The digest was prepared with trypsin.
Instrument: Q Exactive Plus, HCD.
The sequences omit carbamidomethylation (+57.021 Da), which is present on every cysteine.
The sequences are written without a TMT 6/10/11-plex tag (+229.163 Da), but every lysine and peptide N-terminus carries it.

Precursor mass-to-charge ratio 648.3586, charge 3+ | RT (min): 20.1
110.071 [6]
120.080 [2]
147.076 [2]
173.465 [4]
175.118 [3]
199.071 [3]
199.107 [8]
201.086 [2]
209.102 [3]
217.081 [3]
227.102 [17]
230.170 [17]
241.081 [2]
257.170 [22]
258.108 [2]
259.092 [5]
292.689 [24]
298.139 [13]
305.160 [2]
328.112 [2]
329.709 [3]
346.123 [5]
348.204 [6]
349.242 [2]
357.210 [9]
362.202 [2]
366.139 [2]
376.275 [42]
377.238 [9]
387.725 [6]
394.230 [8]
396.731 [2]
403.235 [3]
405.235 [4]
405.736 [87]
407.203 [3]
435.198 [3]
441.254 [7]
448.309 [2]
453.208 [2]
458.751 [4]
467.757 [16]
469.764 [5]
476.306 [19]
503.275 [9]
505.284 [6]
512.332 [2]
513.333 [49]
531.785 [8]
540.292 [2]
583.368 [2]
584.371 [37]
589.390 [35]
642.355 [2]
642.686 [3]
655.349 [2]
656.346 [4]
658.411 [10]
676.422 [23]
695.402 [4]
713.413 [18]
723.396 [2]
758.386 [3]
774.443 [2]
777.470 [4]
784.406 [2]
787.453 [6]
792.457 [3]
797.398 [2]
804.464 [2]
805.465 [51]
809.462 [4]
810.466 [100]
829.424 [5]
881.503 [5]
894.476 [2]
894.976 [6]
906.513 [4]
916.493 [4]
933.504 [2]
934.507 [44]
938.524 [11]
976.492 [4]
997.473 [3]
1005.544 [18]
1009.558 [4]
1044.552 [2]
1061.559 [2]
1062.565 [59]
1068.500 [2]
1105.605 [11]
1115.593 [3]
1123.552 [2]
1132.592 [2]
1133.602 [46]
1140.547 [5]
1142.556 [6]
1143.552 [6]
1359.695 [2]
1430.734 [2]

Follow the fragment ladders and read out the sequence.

The precursor, m/z 648.3586 with charge state 3+, has neutral mass 1942.054 Da.

y-ion ladder, read starting at the C-terminus, from H2O plus a proton (19.018):
y1 376.275: +357.257 = K(+229.16)
y2 513.333: +137.058 = H
y3 584.371: +71.038 = A
y4 713.413: +129.042 = E
y5 810.466: +97.053 = P
y6 881.503: +71.037 = A
y7 938.524: +57.021 = G
y8 1009.558: +71.034 = A
From the last y ion up to MH+: 933.50 = a gap, left open

b series from the N-terminal end, starting value H+ (1.007):
b1 377.238: +376.231 = F with the terminal +229.16
b2 476.306: +99.068 = V
b3 589.390: +113.084 = L/I
b4 676.422: +87.032 = S
b5 805.465: +129.043 = E
b6 934.507: +129.042 = E
b7 1005.544: +71.037 = A
b8 1062.565: +57.021 = G
b9 1133.602: +71.037 = A
b11 1359.695: +226.093 = a gap (could be E + P, in either order)
b12 1430.734: +71.039 = A
The last b ion falls 494.32 short of MH+ minus water, which corresponds to a gap (could be H + K(+229.16), in either order)

Spectrum assigned to FVLSEEAGAPEAHK (calc. 1942.057 Da). Telling L from I takes more than these masses.

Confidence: 0.99
Fragment annotation: {"imm. H": 110.071, "imm. F": 120.080, "SE-H2O internal": 199.071, "PE-CO internal": 199.107, "EA internal": 201.086, "AH internal": 209.102, "SE internal": 217.081, "PE internal": 227.102, "intact tag": 230.170, "EE-H2O internal": 241.081, "y2++": 257.170, "EAG internal": 258.108, "EE internal": 259.092, "y3++": 292.689, "APE internal": 298.139, "SEE-H2O internal": 328.112, "SEE internal": 346.123, "y4-H2O++": 348.204, "a1": 349.242, "y4++": 357.210, "y1": 376.275, "b1": 377.238, "y5-H2O++": 396.731, "y5++": 405.736, "PEAH internal": 435.198, "y6++": 441.254, "a2": 448.309, "y7++": 469.764, "b2": 476.306, "y8++": 505.284, "y2": 513.333, "y3": 584.371, "b3": 589.390, "parent-H2O+++": 642.355, "parent-NH3+++": 642.686, "b4-H2O": 658.411, "b4": 676.422, "y4-H2O": 695.402, "y4": 713.413, "a5": 777.470, "b13++": 784.406, "b5-H2O": 787.453, "y5-H2O": 792.457, "b5": 805.465, "y5": 810.466, "y6": 881.503, "a6": 906.513, "b6-H2O": 916.493, "b6": 934.507, "y7": 938.524, "b7": 1005.544, "y8": 1009.558, "b8-H2O": 1044.552, "b8": 1062.565, "a9": 1105.605, "b9-H2O": 1115.593, "b9": 1133.602, "b11": 1359.695, "b12": 1430.734}
Probably mixed in: AAEQEAFFR/2 at m/z 649.34, with y1 175.118, y4 540.292, b5 758.386, y6 797.398, b6 829.424, b7 976.492, y8 997.473, b8 1123.552